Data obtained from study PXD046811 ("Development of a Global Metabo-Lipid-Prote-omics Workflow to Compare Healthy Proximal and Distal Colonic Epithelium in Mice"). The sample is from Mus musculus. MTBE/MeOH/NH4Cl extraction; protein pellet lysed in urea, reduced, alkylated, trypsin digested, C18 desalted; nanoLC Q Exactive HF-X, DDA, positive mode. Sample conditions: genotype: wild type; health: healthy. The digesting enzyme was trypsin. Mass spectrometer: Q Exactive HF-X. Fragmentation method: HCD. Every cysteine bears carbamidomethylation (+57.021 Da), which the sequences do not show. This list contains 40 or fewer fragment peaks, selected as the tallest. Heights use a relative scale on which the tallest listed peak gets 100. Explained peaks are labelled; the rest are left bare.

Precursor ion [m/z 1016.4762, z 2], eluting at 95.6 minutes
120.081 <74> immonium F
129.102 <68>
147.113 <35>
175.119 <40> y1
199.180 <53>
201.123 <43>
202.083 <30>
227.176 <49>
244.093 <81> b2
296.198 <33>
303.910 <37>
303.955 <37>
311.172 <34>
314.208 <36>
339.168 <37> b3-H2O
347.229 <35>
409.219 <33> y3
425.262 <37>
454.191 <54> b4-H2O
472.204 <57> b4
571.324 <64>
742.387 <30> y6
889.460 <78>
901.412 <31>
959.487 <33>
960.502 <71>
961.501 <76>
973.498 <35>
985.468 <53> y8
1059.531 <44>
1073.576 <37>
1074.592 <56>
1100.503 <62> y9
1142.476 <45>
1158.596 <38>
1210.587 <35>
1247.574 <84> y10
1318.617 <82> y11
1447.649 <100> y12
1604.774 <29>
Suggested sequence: ENIDIEAFDNEYGLAYR 90%
Modified residues: none | Formula: C90H130N22O32 | Theoretical neutral mass: 2030.9222 Da | Error: +7.7 ppm | Bonds covered: 10 of 16 | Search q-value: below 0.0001 | Organism: Mus musculus | Observed mass: 2030.938 Da | Residues whose order the peaks leave open: E1-N2, I3-D4, N10-E11, Y12-L14, A15-Y16